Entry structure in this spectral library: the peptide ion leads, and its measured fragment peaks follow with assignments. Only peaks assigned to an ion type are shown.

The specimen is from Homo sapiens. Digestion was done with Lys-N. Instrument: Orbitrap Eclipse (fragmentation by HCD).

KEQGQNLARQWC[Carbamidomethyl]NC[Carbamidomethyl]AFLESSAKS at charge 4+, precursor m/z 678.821
[120.08,1.00] "F immonium"
[133.04,0.31] "C(cam) immonium"
[200.14,0.21] "internal AK"
[234.14,0.17] "y2"
[479.24,0.34] "y5"
[577.30,0.18] "b10++"
[590.28,0.20] "y6-H2O"
[591.93,0.38] "b14+++"
[608.30,0.55] "y6"
[670.34,0.51] "b11++"
[685.33,0.29] "b6"
[721.37,0.52] "y7"
[750.36,0.40] "b12++"
[807.38,0.62] "b13++"
[868.45,0.71] "y8"
[887.42,0.21] "b14++"
[922.93,0.65] "b15++"
[939.47,0.22] "y9"
[996.44,0.31] "b16++"
Estimated probability: 99%

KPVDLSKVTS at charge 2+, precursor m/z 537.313
[207.10,1.00] "y2"
[312.15,0.33] "internal PVD"
[425.25,0.40] "b8-H2O++"
[434.27,0.32] "b8++"
[473.27,0.49] "y9++"
[528.31,0.36] "prec-H2O++"
[528.80,0.48] "prec-NH3++"
[640.37,0.94] "b6"
[749.41,0.35] "y7"
[768.46,0.76] "b7"
[848.46,0.40] "y8"
[849.52,0.52] "b8-H2O"
[867.53,0.34] "b8"
[945.52,0.70] "y9"
Estimated probability: 99%